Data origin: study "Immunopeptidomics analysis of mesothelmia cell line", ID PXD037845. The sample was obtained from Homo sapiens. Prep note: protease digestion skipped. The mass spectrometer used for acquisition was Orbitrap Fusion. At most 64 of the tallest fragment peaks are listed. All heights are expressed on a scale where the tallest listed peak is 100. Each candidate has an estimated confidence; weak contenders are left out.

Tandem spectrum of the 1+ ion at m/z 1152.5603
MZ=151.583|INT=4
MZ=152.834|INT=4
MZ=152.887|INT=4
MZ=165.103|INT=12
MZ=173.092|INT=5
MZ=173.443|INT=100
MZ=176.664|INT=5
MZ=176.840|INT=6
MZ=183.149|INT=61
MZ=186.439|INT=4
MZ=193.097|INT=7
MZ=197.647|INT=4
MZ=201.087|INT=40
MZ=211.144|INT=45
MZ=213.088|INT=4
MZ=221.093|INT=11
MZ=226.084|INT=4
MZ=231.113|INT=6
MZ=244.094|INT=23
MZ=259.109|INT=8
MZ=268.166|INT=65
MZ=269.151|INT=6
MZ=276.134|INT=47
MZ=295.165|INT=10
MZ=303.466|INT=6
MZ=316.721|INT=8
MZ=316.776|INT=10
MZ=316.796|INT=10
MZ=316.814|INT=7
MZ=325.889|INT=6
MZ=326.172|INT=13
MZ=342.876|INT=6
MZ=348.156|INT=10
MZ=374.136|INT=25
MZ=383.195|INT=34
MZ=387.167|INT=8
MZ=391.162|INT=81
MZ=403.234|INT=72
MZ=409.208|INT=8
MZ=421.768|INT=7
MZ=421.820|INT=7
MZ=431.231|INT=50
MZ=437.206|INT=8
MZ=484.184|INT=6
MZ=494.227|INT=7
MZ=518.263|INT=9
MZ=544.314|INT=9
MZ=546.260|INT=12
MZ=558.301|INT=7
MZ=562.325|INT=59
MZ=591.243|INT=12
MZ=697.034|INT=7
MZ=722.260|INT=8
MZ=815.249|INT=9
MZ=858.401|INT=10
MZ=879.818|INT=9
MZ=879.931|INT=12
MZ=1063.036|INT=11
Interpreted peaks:
y2 +YI: 295.17
y5 +PLG: 562.33
b2 +AE: 201.09
b3 +F: 348.16
b5 +QD: 591.24
b8 +PLG: 858.40
a2: 173.09
Putative IDs: {"AEFQDPLGYI": "good, 90%"}
Mods: none; Formula: C54H77N11O17; Theoretical neutral mass: 1151.5499 Da; Explained intensity: 14%; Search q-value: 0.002; Protein: Lysine-specific demethylase 5D (KDM5D, Q9BY66); Residues: 22-31; Species: Homo sapiens; Neutral mass: 1151.553 Da; Order not fixed by the main ion series: A1-E2, Q4-D5, P6-G8, Y9-I10